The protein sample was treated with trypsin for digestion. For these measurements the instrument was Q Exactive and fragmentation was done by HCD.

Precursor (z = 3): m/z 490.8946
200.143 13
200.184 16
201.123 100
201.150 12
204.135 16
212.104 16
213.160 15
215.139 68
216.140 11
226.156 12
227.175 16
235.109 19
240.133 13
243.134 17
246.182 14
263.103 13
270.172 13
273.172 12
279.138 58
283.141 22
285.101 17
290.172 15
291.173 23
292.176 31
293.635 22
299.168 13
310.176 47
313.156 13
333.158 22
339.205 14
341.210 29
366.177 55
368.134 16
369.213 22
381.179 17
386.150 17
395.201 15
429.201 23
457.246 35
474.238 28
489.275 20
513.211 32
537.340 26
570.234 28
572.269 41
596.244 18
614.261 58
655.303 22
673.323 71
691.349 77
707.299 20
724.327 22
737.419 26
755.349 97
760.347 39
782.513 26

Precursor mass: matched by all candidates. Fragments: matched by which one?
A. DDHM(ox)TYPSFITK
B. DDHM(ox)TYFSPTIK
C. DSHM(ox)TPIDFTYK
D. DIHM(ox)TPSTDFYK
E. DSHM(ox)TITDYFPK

DIHM(ox)TPSTDFYK, labeled D. b and y ions matched to peaks: 0 for A, 1 for B, 2 for C, 9 for D and 1 for E.

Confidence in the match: firm, 99%
Explained peaks: {"201.123": "a2", "310.176": "y2", "366.177": "b3", "386.150": "int HM(ox)T", "429.201": "y7^2", "457.246": "y3", "513.211": "b4", "572.269": "y4", "596.244": "b5-H2O", "614.261": "b5", "655.303": "y5-H2O", "673.323": "y5", "760.347": "y6"}